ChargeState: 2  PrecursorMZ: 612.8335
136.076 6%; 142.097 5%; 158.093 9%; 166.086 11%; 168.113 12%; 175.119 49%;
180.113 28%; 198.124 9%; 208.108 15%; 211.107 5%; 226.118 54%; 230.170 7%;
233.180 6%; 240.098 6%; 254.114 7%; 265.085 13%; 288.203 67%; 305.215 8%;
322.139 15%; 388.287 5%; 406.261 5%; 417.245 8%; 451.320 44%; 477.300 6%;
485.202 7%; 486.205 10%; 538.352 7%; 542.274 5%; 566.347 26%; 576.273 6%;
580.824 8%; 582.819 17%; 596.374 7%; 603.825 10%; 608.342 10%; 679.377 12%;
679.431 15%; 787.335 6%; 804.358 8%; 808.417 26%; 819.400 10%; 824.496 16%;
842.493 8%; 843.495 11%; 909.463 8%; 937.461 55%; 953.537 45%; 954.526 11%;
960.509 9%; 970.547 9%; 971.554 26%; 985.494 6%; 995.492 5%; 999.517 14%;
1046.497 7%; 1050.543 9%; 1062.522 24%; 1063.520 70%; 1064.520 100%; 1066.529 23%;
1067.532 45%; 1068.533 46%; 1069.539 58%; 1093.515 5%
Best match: [TMTpro]-TAMAEEIR (near certain)
Mods: a TMTpro tag on the N-terminus; Theoretical neutral mass: 1223.6505 Da; Error: +1.6 ppm; Share of listed intensity explained: 24%; Cleavages seen: 7 of 7; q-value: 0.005; Species: Mus musculus; Measured neutral mass: 1223.652 Da; Termini: one end was not made by the enzyme
Identified fragments: 158.093 y1-NH3, 175.119 y1, 288.203 y2, 305.215 intact tag, 406.261 b1, 417.245 y3, 477.300 b2, 603.825 parent-H2O++, 608.342 b3, 679.377 b4, 808.417 b5, 819.400 y7, 909.463 a6, 937.461 b6, 1050.543 b7

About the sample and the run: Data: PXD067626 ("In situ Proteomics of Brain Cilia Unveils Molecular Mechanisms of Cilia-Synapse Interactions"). Sample organism: Mus musculus. Sample details: extract: streptavidin-enriched biotinylated proteins; fraction: fraction 2. The enzyme used for digestion was trypsin. Precursors were fragmented using HCD.